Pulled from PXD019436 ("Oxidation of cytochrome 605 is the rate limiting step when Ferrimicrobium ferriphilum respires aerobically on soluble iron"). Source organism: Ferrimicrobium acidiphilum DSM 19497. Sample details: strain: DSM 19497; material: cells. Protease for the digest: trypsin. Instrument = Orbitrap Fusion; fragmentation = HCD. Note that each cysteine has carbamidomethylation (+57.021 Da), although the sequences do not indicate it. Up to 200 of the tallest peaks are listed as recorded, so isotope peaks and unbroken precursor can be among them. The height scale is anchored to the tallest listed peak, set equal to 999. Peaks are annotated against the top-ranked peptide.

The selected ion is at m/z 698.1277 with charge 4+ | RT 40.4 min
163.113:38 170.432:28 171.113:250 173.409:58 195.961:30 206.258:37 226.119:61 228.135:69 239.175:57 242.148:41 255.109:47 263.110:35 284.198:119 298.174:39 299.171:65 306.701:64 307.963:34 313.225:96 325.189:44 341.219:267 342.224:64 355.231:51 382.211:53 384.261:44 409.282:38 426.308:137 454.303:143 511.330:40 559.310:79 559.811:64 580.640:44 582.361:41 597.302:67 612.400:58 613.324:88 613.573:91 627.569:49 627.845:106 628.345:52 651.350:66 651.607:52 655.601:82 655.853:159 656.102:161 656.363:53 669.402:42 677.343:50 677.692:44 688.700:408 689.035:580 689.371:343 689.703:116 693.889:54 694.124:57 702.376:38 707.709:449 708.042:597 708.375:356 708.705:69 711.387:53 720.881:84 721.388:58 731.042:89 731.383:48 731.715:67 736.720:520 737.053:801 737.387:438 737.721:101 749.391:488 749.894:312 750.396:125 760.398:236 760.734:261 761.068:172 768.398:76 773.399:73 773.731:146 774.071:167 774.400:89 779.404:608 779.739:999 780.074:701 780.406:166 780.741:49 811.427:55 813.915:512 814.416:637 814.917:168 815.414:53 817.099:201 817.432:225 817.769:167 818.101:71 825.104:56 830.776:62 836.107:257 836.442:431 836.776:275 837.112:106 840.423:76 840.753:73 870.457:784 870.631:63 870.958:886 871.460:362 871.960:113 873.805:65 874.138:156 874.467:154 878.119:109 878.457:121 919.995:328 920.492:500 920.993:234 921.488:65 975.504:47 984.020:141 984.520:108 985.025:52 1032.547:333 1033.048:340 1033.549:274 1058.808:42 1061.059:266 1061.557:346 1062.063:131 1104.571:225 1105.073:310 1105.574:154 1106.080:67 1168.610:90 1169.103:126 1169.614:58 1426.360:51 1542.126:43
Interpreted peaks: y5 = 612.400; y5 2+ = 306.701; y10 2+ = 559.310; y11 2+ +H = 627.845; y12 2+ +W = 720.881; y13 2+ +G = 749.391; y14 2+ +E = 813.915; y15 2+ +I = 870.457; y15 3+ = 580.640; y16 2+ +V = 919.995; y17 2+ +Q = 984.020; y18 2+ +P = 1032.547; y18 3+ = 688.700; y19 2+ +G = 1061.059; y19 3+ = 707.709; y20 2+ +S = 1104.571; y20 3+ = 736.720; y21 3+ +A = 760.398; y22 2+ +G = 1168.610; y22 3+ = 779.404; y23 3+ +L = 817.099; y24 3+ +G = 836.107; y25 3+ +L = 873.805; y25 4+ = 655.601; b2 +AV = 171.113; b3 +L = 284.198; b4 +G = 341.219; b5 +L = 454.303; b6 +G = 511.330; b7 +A = 582.361; b8 +S = 669.402; y17-NH3 2+ = 975.504; a4 = 313.225; a5 = 426.308; int. PQ = 226.119; int. QV = 228.135; int. GLGA = 299.171; int. PQV = 325.189; int. GPQV = 382.211; b4 M+1 = 342.224; y10 2+ M+1 = 559.811; y11 2+ M+1 = 628.345; y25 4+ M+1 = 655.853; y25 4+ M+2 = 656.102; y18 3+ M+1 = 689.035; y18 3+ M+2 = 689.371; y18 3+ M+3 = 689.703; y19 3+ M+1 = 708.042; y19 3+ M+2 = 708.375; y19 3+ M+3 = 708.705; y12 2+ M+1 = 721.388; y20 3+ M+1 = 737.053; y20 3+ M+2 = 737.387; y20 3+ M+3 = 737.721; y13 2+ M+1 = 749.894; y13 2+ M+2 = 750.396; y21 3+ M+1 = 760.734; y21 3+ M+2 = 761.068; y22 3+ M+1 = 779.739; y22 3+ M+2 = 780.074; y22 3+ M+3 = 780.406; y14 2+ M+1 = 814.416; y14 2+ M+2 = 814.917; y14 2+ M+3 = 815.414; y23 3+ M+1 = 817.432; y23 3+ M+2 = 817.769; y23 3+ M+3 = 818.101; y24 3+ M+1 = 836.442; y24 3+ M+2 = 836.776; y24 3+ M+3 = 837.112; y15 2+ M+1 = 870.958; y15 2+ M+2 = 871.460; y15 2+ M+3 = 871.960; y25 3+ M+1 = 874.138; y25 3+ M+2 = 874.467; y16 2+ M+1 = 920.492; y16 2+ M+2 = 920.993; y16 2+ M+3 = 921.488; y17 2+ M+1 = 984.520; y17 2+ M+2 = 985.025; y18 2+ M+1 = 1033.048; y18 2+ M+2 = 1033.549; y19 2+ M+1 = 1061.557; y19 2+ M+2 = 1062.063; y20 2+ M+1 = 1105.073; y20 2+ M+2 = 1105.574; y20 2+ M+3 = 1106.080; y22 2+ M+1 = 1169.103; y22 2+ M+2 = 1169.614
Possible peptides: {"AVLGLGASGPQVIEGWHGVAYDRPIAR": "99%"}
Modifications: none | Theoretical neutral mass: 2788.4773 Da | Mass error: +1.6 ppm | Share of listed intensity explained: 88% | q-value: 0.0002 | Protein's organism: Ferrimicrobium acidiphilum | Measured neutral mass: 2788.482 Da | Order taken from the database: A1-V2, G18-D22, R23-R27